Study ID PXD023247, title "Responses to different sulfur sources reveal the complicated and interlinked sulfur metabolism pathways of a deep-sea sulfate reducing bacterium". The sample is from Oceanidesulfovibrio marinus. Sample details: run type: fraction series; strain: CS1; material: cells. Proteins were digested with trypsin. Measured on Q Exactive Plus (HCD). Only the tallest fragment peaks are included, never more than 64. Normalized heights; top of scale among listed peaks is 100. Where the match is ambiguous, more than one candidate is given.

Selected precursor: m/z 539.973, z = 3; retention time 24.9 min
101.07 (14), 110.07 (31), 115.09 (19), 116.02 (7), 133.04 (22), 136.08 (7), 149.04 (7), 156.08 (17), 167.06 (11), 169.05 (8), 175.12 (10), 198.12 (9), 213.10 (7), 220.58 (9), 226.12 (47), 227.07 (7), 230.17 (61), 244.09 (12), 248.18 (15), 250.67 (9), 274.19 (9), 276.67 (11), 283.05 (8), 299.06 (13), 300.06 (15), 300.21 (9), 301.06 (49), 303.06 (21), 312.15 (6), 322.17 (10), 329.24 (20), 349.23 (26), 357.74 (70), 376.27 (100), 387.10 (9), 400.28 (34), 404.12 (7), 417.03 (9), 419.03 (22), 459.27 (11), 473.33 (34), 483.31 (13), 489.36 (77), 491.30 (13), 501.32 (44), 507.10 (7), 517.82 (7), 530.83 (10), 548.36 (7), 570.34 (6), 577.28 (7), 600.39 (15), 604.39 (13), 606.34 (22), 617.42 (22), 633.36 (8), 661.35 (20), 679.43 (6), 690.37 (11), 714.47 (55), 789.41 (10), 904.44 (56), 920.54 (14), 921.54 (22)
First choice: (tmt)-VATC(cam)QDPQLK(tmt), 0.99
PTMs: a TMT 6/10/11-plex tag on the N-terminus, carbamidomethylation on C4 and a TMT 6/10/11-plex tag on K10; Chemical formula: C64[13C]8H122N16[15N]2O21S; Calculated mass: 1616.8962 Da; Bonds covered: 9 of 9; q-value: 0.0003; Protein: Ferritin (DQK91_03035, A0A6P1ZJD0); Location: 39-48
Identified fragments:
376.27  y1
489.36  y2
357.74  y4²⁺
230.17  whole tag
904.44  b6
714.47  y4
226.12  int PQ
501.32  b3
473.33  a3
400.28  b2
349.23  y4-NH3²⁺
617.42  y3
133.04  Imm-C(cam)
329.24  b1
661.35  b4
600.39  y3-NH3
101.07  Imm-Q
483.31  b3-H2O
244.09  int QD
789.41  b5
198.12  int PQ-CO
633.36  a4
404.12  int C(cam)QD